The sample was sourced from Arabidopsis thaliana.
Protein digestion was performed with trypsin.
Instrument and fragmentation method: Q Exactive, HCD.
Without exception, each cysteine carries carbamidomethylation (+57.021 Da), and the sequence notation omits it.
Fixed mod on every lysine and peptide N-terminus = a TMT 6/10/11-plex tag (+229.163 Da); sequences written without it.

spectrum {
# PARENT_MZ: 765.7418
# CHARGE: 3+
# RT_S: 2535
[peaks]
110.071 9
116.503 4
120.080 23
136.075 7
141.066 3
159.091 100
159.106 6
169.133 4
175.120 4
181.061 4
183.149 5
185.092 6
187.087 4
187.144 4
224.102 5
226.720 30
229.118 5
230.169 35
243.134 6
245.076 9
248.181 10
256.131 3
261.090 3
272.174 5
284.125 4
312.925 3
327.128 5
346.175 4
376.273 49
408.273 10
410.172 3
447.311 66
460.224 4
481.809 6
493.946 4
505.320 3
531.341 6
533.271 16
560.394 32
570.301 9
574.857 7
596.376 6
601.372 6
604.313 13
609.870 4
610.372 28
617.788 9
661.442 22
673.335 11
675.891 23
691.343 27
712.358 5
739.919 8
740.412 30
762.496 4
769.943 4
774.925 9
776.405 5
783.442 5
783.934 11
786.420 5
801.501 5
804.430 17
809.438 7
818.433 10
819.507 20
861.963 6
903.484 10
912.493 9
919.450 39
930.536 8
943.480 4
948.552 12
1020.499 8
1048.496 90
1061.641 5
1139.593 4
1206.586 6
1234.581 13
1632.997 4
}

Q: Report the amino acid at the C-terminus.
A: The residue is lysine (K).

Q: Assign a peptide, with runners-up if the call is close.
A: STDASLDEWLEGTTLAK
Estimated confidence: near certain

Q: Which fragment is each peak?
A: W immonium at 159.091, b8 at 1048.496, y2 at 447.311, y1 at 376.273, b7 at 919.450, intact tag at 230.169, y3 at 560.394, b5 at 691.343, y4 at 661.442, y6 at 819.507, b6 at 804.430, b3 at 533.271, b4 at 604.313, b9 at 1234.581, y7 at 948.552, b5-18 at 673.335, int(DE) at 245.076, y7-18 at 930.536, a8 at 1020.499, int(LE) at 243.134, a9 at 1206.586, y8 at 1061.641, b6-18 at 786.420, y6-18 at 801.501, int(LD) at 229.118, y5 at 762.496

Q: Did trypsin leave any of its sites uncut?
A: No.

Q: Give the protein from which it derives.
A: Translocon-associated protein subunit alpha (AXX17_At2g16590, A0A178VTE4), residues 231 to 247.

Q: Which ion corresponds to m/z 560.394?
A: At m/z 560.394: y3, corresponding to the last 3 residues (LAK), charge 1+.

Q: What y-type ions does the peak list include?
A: y1, y2, y3, y4, y5, y6, y7 and y8.